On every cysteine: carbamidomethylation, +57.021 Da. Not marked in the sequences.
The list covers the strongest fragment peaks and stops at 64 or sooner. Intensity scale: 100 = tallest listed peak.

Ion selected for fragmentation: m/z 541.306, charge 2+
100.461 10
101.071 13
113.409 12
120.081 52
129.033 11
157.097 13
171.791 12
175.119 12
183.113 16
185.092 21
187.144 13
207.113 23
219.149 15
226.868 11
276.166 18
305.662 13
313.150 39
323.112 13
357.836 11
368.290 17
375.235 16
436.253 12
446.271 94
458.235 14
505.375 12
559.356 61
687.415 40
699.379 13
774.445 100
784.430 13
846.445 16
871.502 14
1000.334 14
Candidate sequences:
1) [Gln->pyro-Glu]-QVPSQIAVTR - 99%
Mods: cyclisation to pyroglutamate on the N-terminus | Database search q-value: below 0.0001 | Protein match: Leucine-rich PPR motif-containing protein, mitochondrial (Lrpprc, Q6PB66) | Residues: 1134-1143 | Observed mass: 1080.597 Da
Annotation:
y1 +R: 175.12
y2 +T: 276.17
y3 +V: 375.24
y4 +A: 446.27
y5 +I: 559.36
y6 +Q: 687.42
y7 +S: 774.45
y8 +P: 871.50
y8(2+): 436.25
a2: 183.11
internal PS-CO: 157.10
internal PS: 185.09
internal PSQ: 313.15
Imm-Q: 101.07

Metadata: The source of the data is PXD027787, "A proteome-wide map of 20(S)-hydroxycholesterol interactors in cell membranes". The sample analysed here came from Mus musculus. Conditions of this sample: strain: NIH3T3; material: cell lysate; extract: biotinylated 20(S)-hydroxycholesterol probe pulldown. The digestion used trypsin. Ions fragmented via HCD.